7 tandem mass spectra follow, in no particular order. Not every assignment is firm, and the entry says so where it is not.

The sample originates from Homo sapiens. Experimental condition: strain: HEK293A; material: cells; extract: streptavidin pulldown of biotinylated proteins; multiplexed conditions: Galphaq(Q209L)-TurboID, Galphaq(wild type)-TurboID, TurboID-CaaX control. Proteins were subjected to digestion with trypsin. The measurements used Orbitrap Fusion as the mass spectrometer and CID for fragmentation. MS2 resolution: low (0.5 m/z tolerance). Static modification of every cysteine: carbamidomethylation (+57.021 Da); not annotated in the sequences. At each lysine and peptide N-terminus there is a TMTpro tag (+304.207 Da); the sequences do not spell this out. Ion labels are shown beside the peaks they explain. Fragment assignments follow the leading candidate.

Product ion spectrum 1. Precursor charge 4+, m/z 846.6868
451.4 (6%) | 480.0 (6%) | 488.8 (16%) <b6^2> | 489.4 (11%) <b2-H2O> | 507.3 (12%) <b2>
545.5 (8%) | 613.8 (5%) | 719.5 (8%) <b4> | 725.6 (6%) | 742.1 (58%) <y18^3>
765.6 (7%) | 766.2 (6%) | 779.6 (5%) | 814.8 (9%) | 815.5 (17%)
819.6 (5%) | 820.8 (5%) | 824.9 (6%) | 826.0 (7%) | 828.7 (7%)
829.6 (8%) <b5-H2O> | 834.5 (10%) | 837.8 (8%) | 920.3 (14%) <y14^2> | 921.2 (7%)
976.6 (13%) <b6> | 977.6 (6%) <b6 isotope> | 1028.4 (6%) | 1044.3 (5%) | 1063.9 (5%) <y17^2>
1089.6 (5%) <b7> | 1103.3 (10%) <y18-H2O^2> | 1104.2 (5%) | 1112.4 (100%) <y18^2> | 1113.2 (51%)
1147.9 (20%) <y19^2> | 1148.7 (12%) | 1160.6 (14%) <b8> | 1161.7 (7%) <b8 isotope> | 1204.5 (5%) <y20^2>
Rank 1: TTPDQELAPASEPVWERPWSVEEIRR selected as M+1, 0.10; TTPDQELAPASEPVWERPWSVEEIR(+0.98)R, 0.10; TTPDQELAPASEPVWER(+0.98)PWSVEEIRR, 0.10
Observed mass: 3382.718 Da (M+1 peak)

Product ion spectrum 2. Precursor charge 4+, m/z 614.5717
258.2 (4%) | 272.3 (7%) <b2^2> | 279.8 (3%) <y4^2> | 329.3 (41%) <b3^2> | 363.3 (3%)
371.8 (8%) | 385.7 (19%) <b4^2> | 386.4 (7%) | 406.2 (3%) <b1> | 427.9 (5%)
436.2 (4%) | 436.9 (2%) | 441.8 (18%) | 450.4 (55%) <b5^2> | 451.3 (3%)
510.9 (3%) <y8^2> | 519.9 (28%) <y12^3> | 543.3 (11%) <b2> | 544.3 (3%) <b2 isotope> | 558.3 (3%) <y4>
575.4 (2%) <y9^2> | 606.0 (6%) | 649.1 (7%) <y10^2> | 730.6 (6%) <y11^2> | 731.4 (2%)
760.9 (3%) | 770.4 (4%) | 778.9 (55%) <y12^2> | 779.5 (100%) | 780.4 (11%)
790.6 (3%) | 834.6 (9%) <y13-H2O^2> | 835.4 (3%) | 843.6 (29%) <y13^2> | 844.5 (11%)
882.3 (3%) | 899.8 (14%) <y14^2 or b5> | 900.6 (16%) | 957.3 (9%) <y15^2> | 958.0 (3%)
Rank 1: THNLEPYFESFIN(+0.98)NLRR, 0.90; THNLEPYFESFINN(+0.98)LRR, 0.05
PTMs: deamidation on N13
Calculated monoisotopic mass: 2454.2616 Da
Mass error: -1.6 ppm
Observed mass: 2454.258 Da

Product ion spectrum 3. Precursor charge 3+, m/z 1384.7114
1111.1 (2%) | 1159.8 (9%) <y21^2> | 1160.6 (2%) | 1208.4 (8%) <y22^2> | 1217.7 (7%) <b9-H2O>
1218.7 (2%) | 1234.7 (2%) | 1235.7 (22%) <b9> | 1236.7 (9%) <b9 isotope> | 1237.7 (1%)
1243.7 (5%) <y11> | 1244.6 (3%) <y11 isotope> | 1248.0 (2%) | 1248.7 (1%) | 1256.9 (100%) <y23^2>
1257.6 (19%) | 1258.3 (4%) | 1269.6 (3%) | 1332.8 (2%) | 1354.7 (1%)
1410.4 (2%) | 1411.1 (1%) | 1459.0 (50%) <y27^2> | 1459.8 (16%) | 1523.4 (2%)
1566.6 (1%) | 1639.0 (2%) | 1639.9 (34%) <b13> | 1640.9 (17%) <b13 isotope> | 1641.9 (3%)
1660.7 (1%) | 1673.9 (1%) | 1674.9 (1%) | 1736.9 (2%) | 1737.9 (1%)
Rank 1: ALDEVTSSQPPPLPPPPPPAQETQEPSPILDSEETR selected as M+1, 0.70; ALDEVTSSQPPPLPPPPPPAQ(+0.98)ETQEPSPILDSEETR, 0.05; ALDEVTSSQPPPLPPPPPPAQETQ(+0.98)EPSPILDSEETR, 0.05
Observed mass: 4151.112 Da (M+1 peak)

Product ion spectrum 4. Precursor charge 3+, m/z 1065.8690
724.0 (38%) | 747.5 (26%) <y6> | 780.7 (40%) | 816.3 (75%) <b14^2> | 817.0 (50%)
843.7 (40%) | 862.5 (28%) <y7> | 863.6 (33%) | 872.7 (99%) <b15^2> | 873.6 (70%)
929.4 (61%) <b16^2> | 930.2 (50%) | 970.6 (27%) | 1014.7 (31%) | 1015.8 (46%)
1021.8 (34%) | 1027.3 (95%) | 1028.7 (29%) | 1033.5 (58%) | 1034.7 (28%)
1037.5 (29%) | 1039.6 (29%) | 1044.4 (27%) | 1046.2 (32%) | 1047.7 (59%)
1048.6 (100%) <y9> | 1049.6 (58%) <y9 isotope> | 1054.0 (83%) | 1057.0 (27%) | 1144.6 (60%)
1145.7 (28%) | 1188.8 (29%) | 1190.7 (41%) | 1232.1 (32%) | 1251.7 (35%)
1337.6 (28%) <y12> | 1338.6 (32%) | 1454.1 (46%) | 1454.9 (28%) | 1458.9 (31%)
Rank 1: GTVSEDDPQGGVIAILSTTDADSEEINR selected as M+2, 0.50; GTVSEDDPQ(+0.98)GGVIAILSTTDADSEEINR selected as M+1, 0.05; YMGCVEVLQSM(+15.99)RALDFNTRTQVTR, 0.05
Observed mass: 3194.585 Da (M+2 peak)

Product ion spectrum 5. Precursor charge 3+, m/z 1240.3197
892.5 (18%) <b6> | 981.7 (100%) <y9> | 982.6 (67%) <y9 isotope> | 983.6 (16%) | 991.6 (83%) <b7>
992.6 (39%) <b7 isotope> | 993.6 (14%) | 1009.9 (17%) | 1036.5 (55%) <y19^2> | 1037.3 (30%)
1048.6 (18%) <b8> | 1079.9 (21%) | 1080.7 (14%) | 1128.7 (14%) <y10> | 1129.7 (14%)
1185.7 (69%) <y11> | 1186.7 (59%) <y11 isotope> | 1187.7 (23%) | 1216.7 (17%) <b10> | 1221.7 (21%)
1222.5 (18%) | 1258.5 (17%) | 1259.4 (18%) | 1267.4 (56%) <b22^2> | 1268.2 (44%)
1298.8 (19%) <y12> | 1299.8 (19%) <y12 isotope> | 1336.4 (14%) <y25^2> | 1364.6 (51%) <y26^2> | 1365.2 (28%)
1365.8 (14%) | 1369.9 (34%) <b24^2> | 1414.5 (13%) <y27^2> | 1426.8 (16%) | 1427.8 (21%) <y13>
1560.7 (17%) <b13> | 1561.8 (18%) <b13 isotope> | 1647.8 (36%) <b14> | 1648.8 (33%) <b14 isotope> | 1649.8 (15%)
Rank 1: LCADGAVGPATNESPGIDYVQ(+0.98)IGFPPLLSIVSR, 0.30; LCADGAVGPATN(+0.98)ESPGIDYVQIGFPPLLSIVSR, 0.30; LCADGAVGPATNESPGIDYVQIGFPPLLSIVSR selected as M+1, 0.10
Observed mass: 3717.937 Da

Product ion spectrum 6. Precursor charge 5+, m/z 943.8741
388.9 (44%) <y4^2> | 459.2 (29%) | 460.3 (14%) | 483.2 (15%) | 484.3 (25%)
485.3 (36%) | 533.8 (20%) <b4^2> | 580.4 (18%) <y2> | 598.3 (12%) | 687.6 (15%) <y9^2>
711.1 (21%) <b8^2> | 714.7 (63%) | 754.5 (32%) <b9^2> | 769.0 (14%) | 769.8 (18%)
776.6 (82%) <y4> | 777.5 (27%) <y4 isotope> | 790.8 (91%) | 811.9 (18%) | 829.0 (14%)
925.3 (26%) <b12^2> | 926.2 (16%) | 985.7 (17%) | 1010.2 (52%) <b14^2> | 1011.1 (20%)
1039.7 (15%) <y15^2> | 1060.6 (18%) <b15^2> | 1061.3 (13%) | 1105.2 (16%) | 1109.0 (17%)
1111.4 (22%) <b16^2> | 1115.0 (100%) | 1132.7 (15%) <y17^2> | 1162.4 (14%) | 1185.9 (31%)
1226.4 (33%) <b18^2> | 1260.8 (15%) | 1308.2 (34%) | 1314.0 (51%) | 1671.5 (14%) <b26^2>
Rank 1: EVTKGPAESPDEGITTTEGEGECEQTPEELEPVEK selected as M+1, 0.85
PTMs: only the fixed ones
Calculated monoisotopic mass: 4713.3160 Da
Observed mass: 4714.334 Da (M+1 peak)

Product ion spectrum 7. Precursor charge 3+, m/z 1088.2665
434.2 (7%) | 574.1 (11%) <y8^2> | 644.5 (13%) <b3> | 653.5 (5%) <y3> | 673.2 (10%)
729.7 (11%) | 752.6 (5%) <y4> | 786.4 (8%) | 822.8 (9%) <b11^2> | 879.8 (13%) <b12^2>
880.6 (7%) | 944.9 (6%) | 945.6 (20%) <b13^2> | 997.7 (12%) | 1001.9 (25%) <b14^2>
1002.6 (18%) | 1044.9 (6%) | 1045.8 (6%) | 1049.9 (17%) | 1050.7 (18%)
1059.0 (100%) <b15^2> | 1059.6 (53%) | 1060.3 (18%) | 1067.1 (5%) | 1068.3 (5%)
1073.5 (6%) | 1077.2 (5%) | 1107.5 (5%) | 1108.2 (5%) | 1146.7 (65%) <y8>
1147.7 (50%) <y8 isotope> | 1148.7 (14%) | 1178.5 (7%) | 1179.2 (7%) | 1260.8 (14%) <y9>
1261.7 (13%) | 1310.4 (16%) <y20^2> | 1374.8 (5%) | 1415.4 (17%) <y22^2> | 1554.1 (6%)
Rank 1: EPLPPIQQ(+0.98)HIWNMLNPPAEVTTK, 0.30; EPLPPIQ(+0.98)QHIWNMLNPPAEVTTK, 0.30; EPLPPIQQHIWN(+0.98)MLNPPAEVTTK, 0.20
Observed mass: 3261.778 Da